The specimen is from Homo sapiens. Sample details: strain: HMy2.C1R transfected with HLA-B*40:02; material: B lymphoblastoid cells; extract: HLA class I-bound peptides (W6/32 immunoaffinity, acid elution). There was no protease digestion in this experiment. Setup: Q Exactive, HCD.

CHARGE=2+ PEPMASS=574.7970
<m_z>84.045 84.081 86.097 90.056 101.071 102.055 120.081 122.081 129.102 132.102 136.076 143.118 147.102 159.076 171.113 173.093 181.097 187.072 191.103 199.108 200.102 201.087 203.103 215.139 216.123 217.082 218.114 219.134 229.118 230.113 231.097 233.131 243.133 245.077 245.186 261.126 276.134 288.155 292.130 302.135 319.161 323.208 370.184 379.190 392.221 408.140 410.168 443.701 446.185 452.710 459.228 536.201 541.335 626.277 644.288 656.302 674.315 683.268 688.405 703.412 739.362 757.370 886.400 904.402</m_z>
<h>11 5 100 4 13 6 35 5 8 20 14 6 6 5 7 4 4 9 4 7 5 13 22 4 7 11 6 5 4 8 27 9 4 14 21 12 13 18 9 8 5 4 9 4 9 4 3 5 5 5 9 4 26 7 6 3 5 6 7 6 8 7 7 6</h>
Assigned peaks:
132.102 y1 +L
245.186 y2 +L
392.221 y3 +M(+15.99)
703.412 y6 +PTI
231.097 b2 +TE
302.135 b3 +A
446.185 b5 +GS
644.288 b7 +PT
757.370 b8 +I
904.402 b9 +M(+15.99)
626.277 b7-H2O
739.362 b8-H2O
886.400 b9-H2O
203.103 a2
459.228 int(PTIM(+15.99))
84.045 imm E-H2O
86.097 imm L/I
102.055 imm E
First choice: TEAGSPTIM(+15.99)LL (firm, 99%)
PTMs: oxidation on M9; Elemental formula: C49H85N11O18S; Calculated monoisotopic mass: 1147.5795 Da; Precursor error: -0.0 ppm; Matched intensity: 44%; From protein: Helicase-like transcription factor (HLTF, Q14527); Residues: 900-910; Measured neutral mass: 1147.579 Da; Stretches of unproven order: T1-E2, G4-S5, P6-T7
Probably mixed in: DEYQFFTQA [z=2] - y1 90.056, y2 218.114, b2 245.077, y3 319.161, b3 408.140, b4 536.201, b5 683.268